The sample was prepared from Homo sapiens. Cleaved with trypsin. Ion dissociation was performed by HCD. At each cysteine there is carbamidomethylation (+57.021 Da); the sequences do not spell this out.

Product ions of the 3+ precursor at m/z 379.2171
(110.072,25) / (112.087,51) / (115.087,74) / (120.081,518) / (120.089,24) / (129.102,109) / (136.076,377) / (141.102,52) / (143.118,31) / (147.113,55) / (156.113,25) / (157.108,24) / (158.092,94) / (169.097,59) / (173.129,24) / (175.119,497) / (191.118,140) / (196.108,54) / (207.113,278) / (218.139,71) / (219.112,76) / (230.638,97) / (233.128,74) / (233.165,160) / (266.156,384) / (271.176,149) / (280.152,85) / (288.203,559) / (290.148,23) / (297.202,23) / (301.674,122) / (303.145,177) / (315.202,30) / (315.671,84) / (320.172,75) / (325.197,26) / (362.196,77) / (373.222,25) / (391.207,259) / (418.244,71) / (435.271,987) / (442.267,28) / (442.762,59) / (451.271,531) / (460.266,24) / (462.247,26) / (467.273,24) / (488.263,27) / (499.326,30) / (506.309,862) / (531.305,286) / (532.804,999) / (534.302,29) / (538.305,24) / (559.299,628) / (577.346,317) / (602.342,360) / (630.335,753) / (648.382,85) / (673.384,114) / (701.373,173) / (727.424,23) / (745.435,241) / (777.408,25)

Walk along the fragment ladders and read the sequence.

The precursor is at m/z 379.2171, its charge is 3+, and its neutral mass is 1134.629 Da.

y ladder as read from the C-terminus, with water plus a proton (19.018) as the base:
y1 175.119: +156.101 = R
y2 288.203: +113.084 = L/I
y3 435.271: +147.068 = F
y4 506.309: +71.038 = A
y5 577.346: +71.037 = A
y6 648.382: +71.036 = A
y7 745.435: +97.053 = P
Remainder from the last y ion to MH+: 390.20 = a gap, not read here

b ions read from the N-terminal end; the starting point is a proton (1.007):
b ion 391.207: +390.200 = a gap, not read here
b ion 488.263: +97.056 = P
b ion 559.299: +71.036 = A
b ion 630.335: +71.036 = A
b ion 701.373: +71.038 = A
What remains between the final b ion and the whole peptide (MH+, less water)? 416.25 = a gap, not read here

What the steps support is {390.200}PAAAFLR; they leave the rest open. Any L could be I.

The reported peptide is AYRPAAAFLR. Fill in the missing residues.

The gap of 390.200 is AYR, calculated 390.202.
Its calculated mass is 1134.630 Da, and the precursor gives 1134.629.

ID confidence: almost certain
Peak annotations: {"532.804": "y(9)²⁺", "435.271": "y(3)", "506.309": "y(4)", "630.335": "b(6)", "559.299": "b(5)", "288.203": "y(2)", "451.271": "y(8)²⁺", "120.081": "F immonium", "175.119": "y(1)", "136.076": "Y immonium", "602.342": "a(6)", "577.346": "y(5)", "531.305": "a(5)", "207.113": "a(2)", "391.207": "b(3)", "745.435": "y(7)", "701.373": "b(7)", "271.176": "y(2)-NH3", "191.118": "int. AF-CO", "158.092": "y(1)-NH3", "648.382": "y(6)", "280.152": "b(5)²⁺", "315.671": "b(6)²⁺", "219.112": "int. AF", "320.172": "int. YR", "218.139": "y(3)²⁺", "418.244": "y(3)-NH3", "442.762": "y(8)-NH3²⁺", "169.097": "int. PA", "196.108": "b(3)²⁺", "141.102": "int. PA-CO", "112.087": "R-NH3 immonium", "488.263": "b(4)", "325.197": "int. RPA", "373.222": "y(7)²⁺", "460.266": "a(4)", "157.108": "y(1)-H2O", "290.148": "int. AAF"}